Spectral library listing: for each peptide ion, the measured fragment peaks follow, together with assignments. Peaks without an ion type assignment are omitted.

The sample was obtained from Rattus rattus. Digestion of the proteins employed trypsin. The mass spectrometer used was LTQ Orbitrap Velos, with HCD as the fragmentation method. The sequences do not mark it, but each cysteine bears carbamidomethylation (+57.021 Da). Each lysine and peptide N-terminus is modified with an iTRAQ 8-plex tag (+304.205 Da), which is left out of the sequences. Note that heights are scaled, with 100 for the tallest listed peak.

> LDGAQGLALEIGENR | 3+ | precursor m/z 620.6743
157.133(8) int(LA-CO), 175.119(10) y1+, 185.129(7) int(LA), 243.134(10) int(LE), 289.162(18) y2+,
305.210(7) cleaved tag, 418.205(7) y3+, 418.294(13) b1+, 475.226(54) y4+, 533.321(15) b2+,
588.309(60) y5+, 590.342(21) b3+, 661.378(22) b4+, 699.344(8) y6-H2O+, 717.353(54) y6+,
789.439(16) b5+, 830.437(50) y7+, 846.460(100) b6+, 901.474(54) y8+, 959.543(24) b7+,
1030.580(39) b8+, 1071.581(14) y10+
Confidence: confident, 99%

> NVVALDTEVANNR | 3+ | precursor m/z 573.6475
102.055(6) E immonium, 158.093(6) y1-NH3+, 171.113(5) int(VA), 175.119(18) y1+, 201.124(5) int(LD-CO),
229.118(8) int(LD), 231.098(9) int(TE), 272.136(13) y2-NH3+, 289.163(6) y2+, 386.179(9) y3-NH3+,
403.205(9) y3+, 419.253(100) b1+, 474.243(27) y4+, 490.326(31) a2+, 518.322(91) b2+,
589.395(6) a3+, 617.390(39) b3+, 688.427(30) b4+, 702.353(9) y6+, 803.402(14) y7+,
918.430(8) y8+
Confidence: confident, 99%

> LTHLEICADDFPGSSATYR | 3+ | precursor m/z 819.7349
110.071(100) H immonium, 175.119(24) y1+, 305.210(14) cleaved tag, 319.698(24) b3-H2O++, 328.703(97) b3++,
347.105(9) int(CAD), 385.244(30) b4++, 418.294(34) b1+, 449.767(69) b5++, 501.329(47) b2-H2O+,
506.308(9) b6++, 519.340(51) b2+, 628.405(11) a3+, 638.388(14) b3-H2O+, 656.400(35) b3+,
741.351(22) y7+, 769.480(8) b4+, 838.403(58) y8+, 898.529(12) b5+, 985.472(20) y9+
Confidence: confident, 99%